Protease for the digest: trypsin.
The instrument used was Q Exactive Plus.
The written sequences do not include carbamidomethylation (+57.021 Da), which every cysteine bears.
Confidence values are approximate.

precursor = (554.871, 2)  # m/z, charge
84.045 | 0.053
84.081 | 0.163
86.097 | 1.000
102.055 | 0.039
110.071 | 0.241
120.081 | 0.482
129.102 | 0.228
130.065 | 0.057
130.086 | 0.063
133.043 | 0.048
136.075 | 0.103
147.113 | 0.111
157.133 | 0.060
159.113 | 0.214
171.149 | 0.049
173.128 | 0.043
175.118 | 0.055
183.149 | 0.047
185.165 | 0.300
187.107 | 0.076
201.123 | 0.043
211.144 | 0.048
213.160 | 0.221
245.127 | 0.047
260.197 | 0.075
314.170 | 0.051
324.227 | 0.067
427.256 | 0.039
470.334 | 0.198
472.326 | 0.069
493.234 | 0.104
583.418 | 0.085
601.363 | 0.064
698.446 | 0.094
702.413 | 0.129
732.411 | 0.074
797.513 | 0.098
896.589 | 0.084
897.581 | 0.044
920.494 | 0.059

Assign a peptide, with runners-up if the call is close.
{"VLVVDLPILK": "99%"}

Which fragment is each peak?
mz,ion
86.097,L/I immonium
185.165,a2
129.102,y1-H2O
213.160,b2
470.334,y4
84.081,K-NH3 immonium
147.113,y1
797.513,y7
698.446,y6
583.418,y5
896.589,y8
260.197,y2
324.227,internal LPI
130.086,y1-NH3
314.170,internal VVD
211.144,internal LP
183.149,internal LP-CO
427.256,internal LVVD